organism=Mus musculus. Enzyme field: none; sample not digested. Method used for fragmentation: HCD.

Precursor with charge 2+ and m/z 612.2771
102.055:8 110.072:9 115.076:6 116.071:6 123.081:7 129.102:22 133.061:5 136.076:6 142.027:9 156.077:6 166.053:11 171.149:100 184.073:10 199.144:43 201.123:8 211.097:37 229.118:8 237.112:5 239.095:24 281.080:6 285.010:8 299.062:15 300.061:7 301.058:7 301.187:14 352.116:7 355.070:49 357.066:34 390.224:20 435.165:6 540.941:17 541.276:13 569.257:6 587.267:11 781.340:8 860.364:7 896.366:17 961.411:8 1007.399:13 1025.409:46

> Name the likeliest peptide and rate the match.
VVEDDKVGTDM[Oxidation] (0.99)

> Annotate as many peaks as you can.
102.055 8 imm E
110.072 9 unassigned
115.076 6 unassigned
116.071 6 unassigned
123.081 7 unassigned
129.102 22 unassigned
133.061 5 unassigned
136.076 6 unassigned
142.027 9 unassigned
156.077 6 unassigned
166.053 11 y1
171.149 100 a2
184.073 10 unassigned
199.144 43 b2
201.123 8 unassigned
211.097 37 unassigned
229.118 8 unassigned
237.112 5 unassigned
239.095 24 unassigned
281.080 6 y2
285.010 8 unassigned
299.062 15 unassigned
300.061 7 unassigned
301.058 7 unassigned
301.187 14 unassigned
352.116 7 unassigned
355.070 49 unassigned
357.066 34 unassigned
390.224 20 unassigned
435.165 6 unassigned
540.941 17 unassigned
541.276 13 unassigned
569.257 6 unassigned
587.267 11 unassigned
781.340 8 y7
860.364 7 unassigned
896.366 17 y8
961.411 8 y9-CH4SO
1007.399 13 y9-H2O
1025.409 46 y9

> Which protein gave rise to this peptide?
Elongation factor 1-beta (Eef1b, O70251), residues 192 to 202; the same sequence is also encoded elsewhere (other genes: 1).